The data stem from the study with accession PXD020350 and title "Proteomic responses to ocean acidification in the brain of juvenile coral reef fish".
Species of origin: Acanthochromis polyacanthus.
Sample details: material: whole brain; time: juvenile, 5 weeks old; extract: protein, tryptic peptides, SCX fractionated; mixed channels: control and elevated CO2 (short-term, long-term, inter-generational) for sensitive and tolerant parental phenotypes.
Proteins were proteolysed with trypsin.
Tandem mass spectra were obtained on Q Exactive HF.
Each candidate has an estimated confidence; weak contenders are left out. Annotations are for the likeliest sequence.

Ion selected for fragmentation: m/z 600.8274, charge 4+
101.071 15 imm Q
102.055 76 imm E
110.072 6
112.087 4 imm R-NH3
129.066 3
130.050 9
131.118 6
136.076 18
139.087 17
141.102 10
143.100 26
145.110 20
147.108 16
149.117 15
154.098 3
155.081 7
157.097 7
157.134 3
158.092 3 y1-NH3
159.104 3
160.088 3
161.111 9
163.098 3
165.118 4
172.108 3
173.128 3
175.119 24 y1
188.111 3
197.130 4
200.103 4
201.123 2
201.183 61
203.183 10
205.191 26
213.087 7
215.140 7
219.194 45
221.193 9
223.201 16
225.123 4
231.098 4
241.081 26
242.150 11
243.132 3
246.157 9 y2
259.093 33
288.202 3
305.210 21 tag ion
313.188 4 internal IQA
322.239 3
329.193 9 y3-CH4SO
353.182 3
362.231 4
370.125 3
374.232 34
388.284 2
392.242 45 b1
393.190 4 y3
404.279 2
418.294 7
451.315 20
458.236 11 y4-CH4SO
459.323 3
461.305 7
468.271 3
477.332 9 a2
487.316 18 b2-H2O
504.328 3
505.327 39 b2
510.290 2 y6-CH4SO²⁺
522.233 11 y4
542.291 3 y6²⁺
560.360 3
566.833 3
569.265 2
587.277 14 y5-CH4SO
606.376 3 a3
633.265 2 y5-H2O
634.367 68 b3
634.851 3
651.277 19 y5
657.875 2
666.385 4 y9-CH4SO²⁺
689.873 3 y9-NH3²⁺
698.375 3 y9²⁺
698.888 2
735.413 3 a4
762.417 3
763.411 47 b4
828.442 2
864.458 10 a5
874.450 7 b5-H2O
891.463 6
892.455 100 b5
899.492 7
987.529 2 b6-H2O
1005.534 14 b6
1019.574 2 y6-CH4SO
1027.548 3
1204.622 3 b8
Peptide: [iTRAQ8plex]-SLEEEIQALK[iTRAQ8plex]EEM[Oxidation]AR 0.99
Modifications: an iTRAQ 8-plex tag on the N-terminus, an iTRAQ 8-plex tag on K10 and oxidation on M13; Formula: C88[13C]14H174N26[15N]2O35S; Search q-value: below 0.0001